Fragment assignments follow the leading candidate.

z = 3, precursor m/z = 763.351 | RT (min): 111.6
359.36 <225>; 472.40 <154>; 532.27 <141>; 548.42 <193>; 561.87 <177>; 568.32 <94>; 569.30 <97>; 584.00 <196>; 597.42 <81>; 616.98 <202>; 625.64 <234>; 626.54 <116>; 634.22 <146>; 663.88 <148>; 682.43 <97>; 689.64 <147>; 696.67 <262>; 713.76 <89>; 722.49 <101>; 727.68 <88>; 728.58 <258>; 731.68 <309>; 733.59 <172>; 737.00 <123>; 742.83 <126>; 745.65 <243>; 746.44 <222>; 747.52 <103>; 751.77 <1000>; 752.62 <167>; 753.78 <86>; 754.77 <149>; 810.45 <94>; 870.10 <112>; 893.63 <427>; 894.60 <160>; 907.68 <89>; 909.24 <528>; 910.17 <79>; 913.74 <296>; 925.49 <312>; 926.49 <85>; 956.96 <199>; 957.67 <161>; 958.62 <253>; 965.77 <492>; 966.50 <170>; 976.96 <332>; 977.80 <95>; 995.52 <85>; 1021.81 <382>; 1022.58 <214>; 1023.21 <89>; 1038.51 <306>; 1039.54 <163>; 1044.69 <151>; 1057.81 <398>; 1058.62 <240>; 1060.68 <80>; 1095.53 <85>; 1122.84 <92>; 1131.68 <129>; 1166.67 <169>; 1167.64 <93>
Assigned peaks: 359.36: y3+, 472.40: y4+, 532.27: b4+, 548.42: b9++, 561.87: y9++, 584.00: b10++, 597.42: y10++, 682.43: y12++, 733.59: y6+, 810.45: b6+, 893.63: y7+, 894.60: y7+ isotope, 909.24: b15++, 925.49: b7+, 926.49: b7+ isotope, 965.77: b16++, 1021.81: y8+ or b17++, 1038.51: b8+, 1039.54: b8+ isotope, 1057.81: b18++, 1095.53: b9+, 1122.84: y9+, 1166.67: b10+, 1167.64: b10+ isotope
Best hit: (+57.02)-TC(+57.02)NVDYDIGATQC(+57.02)NFILAR, very weak or TC(+57.02)NVD(+57.02)YDIGATQC(+57.02)NFILAR, very weak or TC(+57.02)NVDYD(+57.02)IGATQC(+57.02)NFILAR, very weak

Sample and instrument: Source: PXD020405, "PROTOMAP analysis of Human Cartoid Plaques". Biological source: Homo sapiens. Sample conditions: material: carotid atherosclerotic plaque tissue; clinical group: carotid atherosclerosis; method: SDS-PAGE in-gel tryptic digest, label-free LC-MS/MS; fraction: gel band 1. The sample was digested using trypsin. Fragmentation technique: CID. Expect fragment mass errors of up to 0.5 m/z.